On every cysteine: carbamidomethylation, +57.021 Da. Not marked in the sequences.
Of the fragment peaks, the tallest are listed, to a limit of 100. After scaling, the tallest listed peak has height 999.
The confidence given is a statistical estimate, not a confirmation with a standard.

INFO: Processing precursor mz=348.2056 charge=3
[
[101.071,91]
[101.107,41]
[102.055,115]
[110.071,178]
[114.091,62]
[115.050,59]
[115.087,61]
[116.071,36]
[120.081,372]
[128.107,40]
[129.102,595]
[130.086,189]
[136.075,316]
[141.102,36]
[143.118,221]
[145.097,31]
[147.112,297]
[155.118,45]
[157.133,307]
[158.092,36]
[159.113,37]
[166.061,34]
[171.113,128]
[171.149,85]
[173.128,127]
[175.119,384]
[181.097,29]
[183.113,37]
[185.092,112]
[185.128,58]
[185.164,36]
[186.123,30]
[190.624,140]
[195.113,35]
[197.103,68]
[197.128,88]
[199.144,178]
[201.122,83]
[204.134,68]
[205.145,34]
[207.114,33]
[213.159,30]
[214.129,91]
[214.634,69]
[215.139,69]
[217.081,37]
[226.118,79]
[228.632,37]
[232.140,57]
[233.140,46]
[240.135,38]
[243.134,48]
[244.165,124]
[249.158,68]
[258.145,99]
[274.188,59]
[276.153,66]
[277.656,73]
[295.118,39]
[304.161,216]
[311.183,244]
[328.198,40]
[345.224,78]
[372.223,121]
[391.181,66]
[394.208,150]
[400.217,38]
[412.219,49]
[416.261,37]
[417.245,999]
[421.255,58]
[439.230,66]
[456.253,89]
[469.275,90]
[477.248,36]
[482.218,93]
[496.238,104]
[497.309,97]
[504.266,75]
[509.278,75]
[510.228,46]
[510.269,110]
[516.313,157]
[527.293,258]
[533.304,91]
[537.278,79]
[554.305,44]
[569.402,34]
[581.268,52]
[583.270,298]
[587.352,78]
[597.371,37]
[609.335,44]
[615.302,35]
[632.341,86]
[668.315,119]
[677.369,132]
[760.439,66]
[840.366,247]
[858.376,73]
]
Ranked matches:
- KQAQAVLER (near certain)
PTMs: none; Chemical formula: C44H79N15O14; Monoisotopic mass: 1041.5931 Da; Intensity explained: 30%; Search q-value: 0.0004; Observed mass: 1041.595 Da
Fragment annotation:
417.245: y3
175.119: y1
120.081: b2-H2O²⁺
527.293: b5
304.161: y2
516.313: y4
102.055: E immonium
510.269: b5-NH3
101.071: Q immonium
456.253: b4
587.352: y5
509.278: b5-H2O
439.230: b4-NH3
609.335: b6-NH3
101.107: a1
328.198: b3
240.135: b2-NH3
400.217: y3-NH3
228.632: b4²⁺
158.092: y1-NH3

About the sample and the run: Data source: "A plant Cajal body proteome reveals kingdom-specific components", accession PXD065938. Organism(s): Nicotiana benthamiana. Digested with trypsin. These are deconvoluted peaks, so an ion of higher charge, the precursor included, can appear at its 1+ m/z.